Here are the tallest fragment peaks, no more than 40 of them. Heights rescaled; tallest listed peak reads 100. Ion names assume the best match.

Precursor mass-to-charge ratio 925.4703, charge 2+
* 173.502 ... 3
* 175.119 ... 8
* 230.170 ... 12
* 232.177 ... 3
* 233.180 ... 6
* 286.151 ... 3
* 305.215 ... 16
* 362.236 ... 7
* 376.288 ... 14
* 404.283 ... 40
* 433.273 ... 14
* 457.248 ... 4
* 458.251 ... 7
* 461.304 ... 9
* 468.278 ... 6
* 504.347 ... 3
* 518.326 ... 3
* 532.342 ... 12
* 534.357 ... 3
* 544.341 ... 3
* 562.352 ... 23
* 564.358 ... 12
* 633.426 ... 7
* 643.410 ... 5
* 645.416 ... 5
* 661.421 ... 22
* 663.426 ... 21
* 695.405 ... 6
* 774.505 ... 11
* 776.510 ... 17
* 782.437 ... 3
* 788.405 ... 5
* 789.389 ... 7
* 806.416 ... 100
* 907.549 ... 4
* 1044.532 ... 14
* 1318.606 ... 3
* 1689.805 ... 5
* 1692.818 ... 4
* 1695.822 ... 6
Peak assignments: {"y(7)": 806.416, "whole tag": 305.215, "b(2)": 433.273, "b(7)": 1044.532, "b(3)": 532.342, "y(1)": 175.119, "b(1)": 362.236, "y(7)-17": 789.389, "b(4)": 695.405, "y(7)-18": 788.405, "b(5)": 782.437, "a(3)": 504.347, "y(2)-17": 286.151, "y(11)": 1318.606}
Plausible peptides:
1. [+304.2071]-GAVYSFDPVGSYQR [99%]
PTMs: a TMTpro tag on the N-terminus
Formula: C78[13C]7H125N19[15N]2O25
Monoisotopic mass: 1848.9331 Da
Explained intensity: 44%
Protein match: Proteasome subunit beta type-1 (Psmb1, P18421)
Position in protein: 146-159
Taxon: Rattus norvegicus

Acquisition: Material from Rattus norvegicus was analysed. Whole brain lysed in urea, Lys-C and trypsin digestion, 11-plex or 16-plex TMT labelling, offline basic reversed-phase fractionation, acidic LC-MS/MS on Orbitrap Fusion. Sample details: material: whole brain. The proteins had been digested by trypsin. The fragmentation method was HCD, and the measurements were made on Orbitrap Fusion.